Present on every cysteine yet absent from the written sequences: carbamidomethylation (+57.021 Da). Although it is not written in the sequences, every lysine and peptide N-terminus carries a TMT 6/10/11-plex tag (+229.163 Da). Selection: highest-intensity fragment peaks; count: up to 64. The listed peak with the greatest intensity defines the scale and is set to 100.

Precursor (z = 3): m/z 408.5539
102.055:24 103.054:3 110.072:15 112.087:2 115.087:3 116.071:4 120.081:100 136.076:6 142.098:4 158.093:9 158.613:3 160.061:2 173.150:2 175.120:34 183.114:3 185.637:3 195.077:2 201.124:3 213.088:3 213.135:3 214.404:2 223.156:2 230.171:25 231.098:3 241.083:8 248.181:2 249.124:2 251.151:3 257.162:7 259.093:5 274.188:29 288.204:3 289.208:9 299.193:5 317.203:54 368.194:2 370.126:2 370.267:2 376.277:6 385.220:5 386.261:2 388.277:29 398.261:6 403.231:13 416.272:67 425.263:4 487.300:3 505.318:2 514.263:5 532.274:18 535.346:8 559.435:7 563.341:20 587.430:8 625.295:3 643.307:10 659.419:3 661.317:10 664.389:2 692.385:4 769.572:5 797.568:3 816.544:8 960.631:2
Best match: SVFEEEVR (prob. 0.99)
PTMs: only the fixed ones
Formula: C51[13C]4H87N12[15N]O18
Calculated mass: 1222.6397 Da
Precursor mass error: +0.2 ppm
Intensity explained: 78%
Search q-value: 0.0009
Protein: Lamin-B2 (LMNB2, Q03252)
Species: Homo sapiens
Neutral mass: 1222.640 Da
Stretches of unproven order: none
Explained peaks:
102.055 24 imm E
103.054 3 ?
110.072 15 ?
112.087 2 imm R-NH3
115.087 3 ?
116.071 4 ?
120.081 100 imm F
136.076 6 ?
142.098 4 ?
158.093 9 y(1)-NH3
158.613 3 ?
160.061 2 ?
173.150 2 ?
175.120 34 y(1)
183.114 3 ?
185.637 3 ?
195.077 2 ?
201.124 3 ?
213.088 3 ?
213.135 3 ?
214.404 2 ?
223.156 2 ?
230.171 25 intact tag
231.098 3 int(EE-CO)
241.083 8 int(EE-H2O)
248.181 2 ?
249.124 2 ?
251.151 3 ?
257.162 7 y(2)-NH3
259.093 5 int(EE)
274.188 29 y(2)
288.204 3 ?
289.208 9 a(1)
299.193 5 ?
317.203 54 b(1)
368.194 2 ?
370.126 2 ?
370.267 2 ?
376.277 6 ?
385.220 5 y(3)-H2O
386.261 2 ?
388.277 29 a(2)
398.261 6 b(2)-H2O
403.231 13 y(3)
416.272 67 b(2)
425.263 4 ?
487.300 3 ?
505.318 2 ?
514.263 5 y(4)-H2O
532.274 18 y(4)
535.346 8 a(3)
559.435 7 ?
563.341 20 b(3)
587.430 8 ?
625.295 3 ?
643.307 10 y(5)-H2O
659.419 3 ?
661.317 10 y(5)
664.389 2 a(4)
692.385 4 b(4)
769.572 5 ?
797.568 3 ?
816.544 8 ?
960.631 2 ?

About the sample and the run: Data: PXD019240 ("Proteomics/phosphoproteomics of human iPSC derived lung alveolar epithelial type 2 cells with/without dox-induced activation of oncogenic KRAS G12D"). The sample material stems from Homo sapiens. Recorded for this sample: strain: iPSC line with NKX2-1 GFP and SFTPC tdTomato reporters; material: iPSC-derived alveolar epithelial type 2 cells; genotype: doxycycline-inducible KRAS G12D in AAVS1; extract: whole proteome; tmt mix: doxycycline vs vehicle. Protein cleavage by trypsin. Measurements were performed with Q Exactive HF-X as the instrument. Processing: isotope clusters collapsed and converted to charge 1; other peaks left as measured.